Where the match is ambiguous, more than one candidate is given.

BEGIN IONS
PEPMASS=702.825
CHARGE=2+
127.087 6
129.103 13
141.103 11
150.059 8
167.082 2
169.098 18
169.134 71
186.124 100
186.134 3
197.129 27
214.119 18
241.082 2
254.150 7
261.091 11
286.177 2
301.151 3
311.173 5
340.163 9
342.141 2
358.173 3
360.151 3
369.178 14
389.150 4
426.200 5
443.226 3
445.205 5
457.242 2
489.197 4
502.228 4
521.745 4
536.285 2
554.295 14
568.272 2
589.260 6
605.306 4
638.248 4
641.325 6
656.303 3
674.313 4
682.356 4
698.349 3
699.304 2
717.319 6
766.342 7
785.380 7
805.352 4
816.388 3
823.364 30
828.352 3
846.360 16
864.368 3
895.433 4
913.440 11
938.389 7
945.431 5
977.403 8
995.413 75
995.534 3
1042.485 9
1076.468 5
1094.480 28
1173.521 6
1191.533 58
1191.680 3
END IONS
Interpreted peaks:
150.059 → y(1) +M
638.248 → y(6)
766.342 → y(7) +K
823.364 → y(8) +G
938.389 → y(9) +D
995.413 → y(10) +G
1094.480 → y(11) +V
1191.533 → y(12) +P
214.119 → b(2) +NV
311.173 → b(3) +P
261.091 → y(2)-H2O
389.150 → y(3)-H2O
805.352 → y(8)-H2O
977.403 → y(10)-H2O
1076.468 → y(11)-H2O
1173.521 → y(12)-H2O
186.124 → a(2)
169.134 → internal VP-CO
197.129 → internal VP
254.150 → internal PVG
301.151 → internal DGK
358.173 → internal GDGK
360.151 → internal SGSQ
369.178 → internal PVGD
426.200 → internal PVGDG
554.295 → internal PVGDGK
Candidate sequences:
1. NVPVGDGKSGSQEM | 99%
Modifications: none
Chemical formula: C56H93N17O23S
Explained intensity: 72%
Backbone bonds with an ion: 8 of 13
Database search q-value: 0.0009
Peptide ends: one end was not made by the enzyme

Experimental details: Species of origin: Caenorhabditis elegans. The sample: strain: syp-4::ha(ie29); gfp::cosa-1(meIs8); genotype: HA-tagged SYP-4, GFP-tagged COSA-1; material: meiotic nuclei from germline; time: young adult (48 hours after L1); medium: peptone-enriched nematode growth medium with E. coli OP50; treatment: bait: anti-HA antibody (SYP-4::HA); extract: anti-HA immunoprecipitation, in-gel digestion. Proteins were proteolysed with chymotrypsin.